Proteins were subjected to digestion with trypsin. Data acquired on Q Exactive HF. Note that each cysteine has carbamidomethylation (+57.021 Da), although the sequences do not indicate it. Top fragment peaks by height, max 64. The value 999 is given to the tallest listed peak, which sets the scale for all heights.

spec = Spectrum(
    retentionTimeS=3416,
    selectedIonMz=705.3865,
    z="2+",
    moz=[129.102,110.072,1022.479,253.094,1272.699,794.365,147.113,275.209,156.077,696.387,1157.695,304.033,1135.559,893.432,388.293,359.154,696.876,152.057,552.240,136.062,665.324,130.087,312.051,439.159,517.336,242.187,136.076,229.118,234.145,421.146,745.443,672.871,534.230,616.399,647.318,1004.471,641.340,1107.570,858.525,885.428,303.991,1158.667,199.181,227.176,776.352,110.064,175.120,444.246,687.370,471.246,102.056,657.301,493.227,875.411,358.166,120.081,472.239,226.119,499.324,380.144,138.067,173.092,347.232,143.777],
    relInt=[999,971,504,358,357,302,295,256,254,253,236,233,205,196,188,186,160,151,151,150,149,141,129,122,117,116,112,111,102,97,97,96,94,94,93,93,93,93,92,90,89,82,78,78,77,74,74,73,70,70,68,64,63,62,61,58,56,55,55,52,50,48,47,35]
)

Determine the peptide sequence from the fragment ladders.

The neutral mass of the precursor (m/z 705.3865, 2+) is 1408.758 Da.

Stepping through the y ions from the C-terminus, beginning from water plus a proton (19.018):
y1 147.113: +128.095 = K
y2 275.209: +128.096 = K
y3 388.293: +113.084 = L/I
y4 517.336: +129.043 = E
y5 616.399: +99.063 = V
y6 745.443: +129.044 = E
y7 858.525: +113.082 = L/I
y? 1272.699: +414.174 = a gap of unknown composition
MH+ - last y ion: 137.07 = H

b ions in order from the N-terminus, measured from a proton (1.007):
b2 253.094: +252.087 = possibly D + H (order not shown)
b? 439.159: +186.065 = possibly W, or A + D, or E + G (order not shown)
b? 552.240: +113.081 = L/I
b? 665.324: +113.084 = L/I
b? 794.365: +129.041 = E
b? 893.432: +99.067 = V
b? 1022.479: +129.047 = E
b? 1135.559: +113.080 = L/I
From the end of the b ladder to the whole peptide (MH+, less water): 256.20 = a mass that would fit K + K

Across the two ladders, b 253.094 to the complement of y 1272.699: 115.02 = a mass that would fit D

From these steps alone: H{115.02}{186.065}LLEVELKK. Mass does not tell L from I, so L stands for either.

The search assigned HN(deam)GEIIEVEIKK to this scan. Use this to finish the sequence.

115.02 Da is N(deam), whose residues add up to 115.027.
186.065 Da is GE, whose residues add up to 186.064.
The whole peptide comes to 1408.756 Da, against 1408.758 measured.

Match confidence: 99%
Marked peaks:
ion	m/z
immonium E	102.056
immonium H	110.072
y_1-H2O	129.102
y_1-NH3	130.087
y_1	147.113
int(II-CO)	199.181
int(II)	227.176
int(EV)	229.118
int(IK)	242.187
b_2	253.094
y_2	275.209
y_3	388.293
b_4-H2O	421.146
b_4	439.159
int(IEVE)	471.246
y_4-H2O	499.324
y_4	517.336
b_5-H2O	534.230
b_5	552.240
y_5	616.399
b_6-H2O	647.318
b_6	665.324
precursor-H2O++	696.387
precursor-NH3++	696.876
y_6	745.443
b_7-H2O	776.352
b_7	794.365
y_7	858.525
b_8-H2O	875.411
b_8	893.432
b_9-H2O	1004.471
b_9	1022.479
a_10	1107.570
b_10	1135.559
y_10	1157.695
y_11	1272.699